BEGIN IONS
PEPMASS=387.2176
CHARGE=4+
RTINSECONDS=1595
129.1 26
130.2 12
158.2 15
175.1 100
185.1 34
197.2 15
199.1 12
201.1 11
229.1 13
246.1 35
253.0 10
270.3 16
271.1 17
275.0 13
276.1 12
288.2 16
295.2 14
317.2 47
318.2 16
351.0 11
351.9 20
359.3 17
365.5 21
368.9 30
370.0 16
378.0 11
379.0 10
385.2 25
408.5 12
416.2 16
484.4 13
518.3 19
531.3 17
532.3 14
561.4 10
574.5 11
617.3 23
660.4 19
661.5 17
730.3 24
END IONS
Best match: SGVHHVLIATDVAAR
P(correct): 0.99
PTMs: none; Formula: C67H112N22O20; Theoretical neutral mass: 1544.8423 Da; Error: -0.7 ppm; Intensity explained: 37%; Bonds covered: 8 of 14; Neutral mass: 1544.841 Da; Residues the ladder does not order: S1-H5, I8-T10
Annotated peaks: 175.1 [y1], 246.1 [y2], 317.2 [y3], 416.2 [y4], 531.3 [y5], 518.3 [b5], 617.3 [b6], 730.3 [b7], 229.1 [y2-NH3]

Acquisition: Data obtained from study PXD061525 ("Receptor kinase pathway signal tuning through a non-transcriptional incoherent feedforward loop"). The sample originates from Arabidopsis thaliana. Conditions of this sample: treatment: CLE45 peptide; material: seedlings; dose: 20 nM; time: 2 h treatment; extract: anti-GFP immunoprecipitate, MAKR5 gel band 60-100 kDa. Proteins were cut into peptides with trypsin. Measured on Orbitrap Fusion. Fragment m/z values are accurate only to about 0.5.